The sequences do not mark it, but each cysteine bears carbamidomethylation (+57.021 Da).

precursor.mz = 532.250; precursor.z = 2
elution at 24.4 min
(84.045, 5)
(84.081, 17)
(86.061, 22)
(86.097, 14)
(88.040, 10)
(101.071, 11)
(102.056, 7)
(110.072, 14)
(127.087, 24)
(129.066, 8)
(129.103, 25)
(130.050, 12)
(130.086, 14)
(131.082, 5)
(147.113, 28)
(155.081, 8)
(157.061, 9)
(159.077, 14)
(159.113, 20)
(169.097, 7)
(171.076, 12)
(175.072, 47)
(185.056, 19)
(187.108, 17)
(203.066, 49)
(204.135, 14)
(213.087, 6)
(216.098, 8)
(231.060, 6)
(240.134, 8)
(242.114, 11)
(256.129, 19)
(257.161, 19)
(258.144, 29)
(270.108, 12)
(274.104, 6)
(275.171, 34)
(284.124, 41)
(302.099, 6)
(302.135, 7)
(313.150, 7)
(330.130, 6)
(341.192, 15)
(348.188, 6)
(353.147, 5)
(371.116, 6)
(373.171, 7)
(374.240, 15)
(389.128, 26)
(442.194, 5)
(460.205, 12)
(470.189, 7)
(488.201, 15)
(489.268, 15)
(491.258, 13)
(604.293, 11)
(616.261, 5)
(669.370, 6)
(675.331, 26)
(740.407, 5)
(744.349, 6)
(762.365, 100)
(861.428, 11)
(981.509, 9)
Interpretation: DSVSADDVQK
Chance of being right: 99%
PTMs: none
Molecular formula: C42H70N12O20
Monoisotopic mass: 1062.4829 Da
Bonds covered: 8 of 9
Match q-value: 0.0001
Source protein: VWFA domain-containing protein (CELE_T19D12.4, O76836)
Residues: 110-119
Species: Caenorhabditis elegans
What each peak is: 762.365 [y7], 203.066 [b2], 175.072 [a2], 284.124 [b3-H2O], 275.171 [y2], 258.144 [y2-NH3], 147.113 [y1], 675.331 [y6], 389.128 [internal SADD], 129.103 [y1-H2O], 159.113 [internal SV-CO], 257.161 [y2-H2O], 185.056 [b2-H2O], 84.081 [imm K-NH3], 187.108 [internal SV], 489.268 [y4], 374.240 [y3], 130.086 [y1-NH3], 159.077 [internal SA], 460.205 [b5], 604.293 [y5], 101.071 [imm Q], 861.428 [y8], 88.040 [a1], 169.097 [internal SV-H2O], 302.135 [b3], 373.171 [y7-NH3++], 330.130 [internal DDV], 302.099 [internal ADD], 274.104 [internal SAD], 744.349 [y7-H2O], 231.060 [internal DD], 442.194 [b5-H2O], 84.045 [imm Q-NH3], 131.082 [internal SA-CO]

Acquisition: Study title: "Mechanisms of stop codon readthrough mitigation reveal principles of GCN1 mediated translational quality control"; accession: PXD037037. Organisms in this study: Caenorhabditis elegans and Homo sapiens. Enzymatic digestion was performed using trypsin. Which instrument and fragmentation? Q Exactive HF and HCD.